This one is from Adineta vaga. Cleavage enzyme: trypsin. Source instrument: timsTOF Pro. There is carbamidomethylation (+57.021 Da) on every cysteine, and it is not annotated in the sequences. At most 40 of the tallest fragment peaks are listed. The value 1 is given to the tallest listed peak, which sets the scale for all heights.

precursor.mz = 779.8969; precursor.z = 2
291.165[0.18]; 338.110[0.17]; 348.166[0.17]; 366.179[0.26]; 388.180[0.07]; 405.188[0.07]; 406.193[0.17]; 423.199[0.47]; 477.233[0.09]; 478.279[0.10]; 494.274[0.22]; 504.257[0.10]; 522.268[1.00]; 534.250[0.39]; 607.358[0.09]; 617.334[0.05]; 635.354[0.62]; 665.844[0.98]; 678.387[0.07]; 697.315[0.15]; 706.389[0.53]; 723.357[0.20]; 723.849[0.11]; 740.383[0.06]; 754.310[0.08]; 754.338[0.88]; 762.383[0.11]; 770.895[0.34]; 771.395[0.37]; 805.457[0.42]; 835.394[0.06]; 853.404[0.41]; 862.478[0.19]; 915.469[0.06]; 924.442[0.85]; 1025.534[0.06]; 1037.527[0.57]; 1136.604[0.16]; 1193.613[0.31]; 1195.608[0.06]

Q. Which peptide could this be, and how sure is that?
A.
1. LDHGVLAVGYGADSGK, 99%

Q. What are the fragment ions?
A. y3 291.165; b3-H2O 348.166; b3 366.179; y4-H2O 388.180; b4-H2O 405.188; y4 406.193; b4 423.199; y5 477.233; a5 494.274; b5-H2O 504.257; b5 522.268; y6 534.250; a6 607.358; b6-H2O 617.334; b6 635.354; y14++ 665.844; y7 697.315; b7 706.389; y15++ 723.357; y8 754.338; precursor-H2O++ 770.895; precursor-H2O++ isotope 771.395; b8 805.457; y9-H2O 835.394; y9 853.404; b9 862.478; y10 924.442; b10 1025.534; y11 1037.527; y12 1136.604; y13 1193.613

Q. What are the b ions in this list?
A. b3, b4, b5, b6, b7, b8, b9 and b10.

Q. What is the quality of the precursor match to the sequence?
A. Theoretical m/z = 779.8966, thus error = +0.3 ppm.